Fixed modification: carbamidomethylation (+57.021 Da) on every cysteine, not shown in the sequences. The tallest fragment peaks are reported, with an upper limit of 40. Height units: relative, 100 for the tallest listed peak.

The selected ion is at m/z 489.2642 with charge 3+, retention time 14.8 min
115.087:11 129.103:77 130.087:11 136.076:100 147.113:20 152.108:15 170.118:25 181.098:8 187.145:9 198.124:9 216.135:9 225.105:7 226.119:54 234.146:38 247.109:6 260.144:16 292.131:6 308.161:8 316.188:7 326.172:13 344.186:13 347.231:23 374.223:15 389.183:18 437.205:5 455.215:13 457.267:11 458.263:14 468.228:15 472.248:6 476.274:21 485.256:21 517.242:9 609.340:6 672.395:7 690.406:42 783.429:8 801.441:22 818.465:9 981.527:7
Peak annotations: 129.103 (y(1)-18), 130.087 (y(1)-17), 136.076 (imm Y), 147.113 (y(1)), 198.124 (int PQ-28), 216.135 (y(2)-18), 226.119 (int PQ), 234.146 (y(2)), 260.144 (b(2)), 292.131 (int QY), 347.231 (y(3)), 389.183 (int PQY), 457.267 (int K[hydroxyisobutyryl]EL), 458.263 (y(4)-18), 468.228 (b(4)-17), 476.274 (y(4)), 485.256 (b(4)), 517.242 (int PQYQ), 672.395 (y(5)-18), 690.406 (y(5)), 801.441 (y(6)-17), 818.465 (y(6)), 981.527 (y(7))
Putative IDs:
#1 KMPQYQK[hydroxyisobutyryl]ELSK - 90%
PTMs: hydroxyisobutyrylation on K7
Elemental formula: C65H108N16O20S
Calculated mass: 1464.7647 Da
Precursor mass error: +4.2 ppm
Backbone bonds with an ion: 8 of 10
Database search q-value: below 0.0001
Organism: Mus musculus
Measured neutral mass: 1464.771 Da

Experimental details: The sample was sourced from Mus musculus. Proteins were subjected to digestion with trypsin. The measurements used Q Exactive Plus as the mass spectrometer and HCD for fragmentation.